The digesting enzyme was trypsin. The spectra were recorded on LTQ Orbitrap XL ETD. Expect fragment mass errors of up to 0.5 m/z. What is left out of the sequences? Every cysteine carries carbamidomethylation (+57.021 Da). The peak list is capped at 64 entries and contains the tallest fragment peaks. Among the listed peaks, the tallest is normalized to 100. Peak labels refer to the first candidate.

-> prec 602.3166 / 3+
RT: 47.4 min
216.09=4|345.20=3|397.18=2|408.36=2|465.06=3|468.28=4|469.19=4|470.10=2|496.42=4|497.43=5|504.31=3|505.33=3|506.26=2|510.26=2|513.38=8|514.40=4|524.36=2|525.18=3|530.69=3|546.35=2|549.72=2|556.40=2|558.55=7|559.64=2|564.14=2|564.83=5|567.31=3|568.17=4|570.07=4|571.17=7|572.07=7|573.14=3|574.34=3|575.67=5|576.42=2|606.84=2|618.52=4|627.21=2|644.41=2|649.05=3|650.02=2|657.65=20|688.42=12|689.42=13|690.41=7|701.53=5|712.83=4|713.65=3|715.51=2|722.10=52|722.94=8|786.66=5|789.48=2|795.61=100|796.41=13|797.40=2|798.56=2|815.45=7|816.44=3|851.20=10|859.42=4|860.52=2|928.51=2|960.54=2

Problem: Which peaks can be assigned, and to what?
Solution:
m/z 513.38: y4
m/z 701.53: y6 +GM
m/z 815.45: y7 +N
m/z 928.51: y8 +I
m/z 606.84: y11++ +ANV
m/z 657.65: y12++ +T
m/z 722.10: y13++ +E
m/z 795.61: y14++ +F
m/z 216.09: b2 +NT
m/z 345.20: b3-H2O
m/z 816.44: y7 isotope

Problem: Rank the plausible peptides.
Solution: NTFETANVINGMPLRK
Confidence: 0.99
Also possible: none in contention

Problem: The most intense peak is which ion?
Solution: m/z 795.61, ion y14++, the last 14 residues (FETANVINGMPLRK), charge 2+.